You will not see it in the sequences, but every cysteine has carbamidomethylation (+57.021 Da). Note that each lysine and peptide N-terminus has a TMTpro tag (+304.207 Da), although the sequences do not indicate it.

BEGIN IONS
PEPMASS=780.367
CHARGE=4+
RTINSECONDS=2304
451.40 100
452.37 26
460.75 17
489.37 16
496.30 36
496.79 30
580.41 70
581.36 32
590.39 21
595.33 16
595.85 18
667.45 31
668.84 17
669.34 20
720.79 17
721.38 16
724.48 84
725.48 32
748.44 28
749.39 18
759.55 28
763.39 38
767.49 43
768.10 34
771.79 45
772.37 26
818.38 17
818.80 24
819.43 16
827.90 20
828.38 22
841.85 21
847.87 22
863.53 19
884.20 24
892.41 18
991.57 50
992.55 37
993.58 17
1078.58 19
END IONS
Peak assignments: 451.40 -> y(1); 580.41 -> y(2); 667.45 -> y(3); 724.48 -> y(4); 827.90 -> y(12)++; 489.37 -> b(2); 590.39 -> b(3); 748.44 -> b(5); 863.53 -> b(6); 991.57 -> b(8); 1078.58 -> b(9); 767.49 -> b(13)-H2O++; 452.37 -> y(1) iso1; 581.36 -> y(2) iso1; 725.48 -> y(4) iso1; 992.55 -> b(8) iso1
Candidate: ALTSADGASEEQSQNDEDNQGSEK (confidence 99%)
Formula: C112[13C]14H202N32[15N]4O55; Theoretical neutral mass: 3117.4467 Da; Cleavages seen: 11 of 23; Protein: Small ribosomal subunit protein mS27 (MRPS27, Q92552); Position in protein: 289-312; Taxon: Homo sapiens; Measured neutral mass: 3117.439 Da; Order not fixed by the main ion series: A1-L2, S4-A5, G7-A8, E10-Q12, S13-Q20

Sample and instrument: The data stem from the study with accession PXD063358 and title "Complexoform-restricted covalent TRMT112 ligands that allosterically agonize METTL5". Biological source: Homo sapiens. Conditions of this sample: strain: Ramos; material: cells; extract: streptavidin enrichment of probe-labelled proteins (protein-directed ABPP); method: TMT multiplex, MS3, Orbitrap; multiplexed conditions: DMSO or competitors FWG-1A, FWG-1B, FWG-2A, FWG-2B (50 µM, 3 h) followed by alkyne probes FWG-3A, FWG-3B, FWG-4A, FWG-4B (10 µM, 1 h); fraction: 03. The sample was digested using trypsin. MS2 fragmentation method: CID. Fragments were measured at unit resolution, so match them within 0.5 m/z.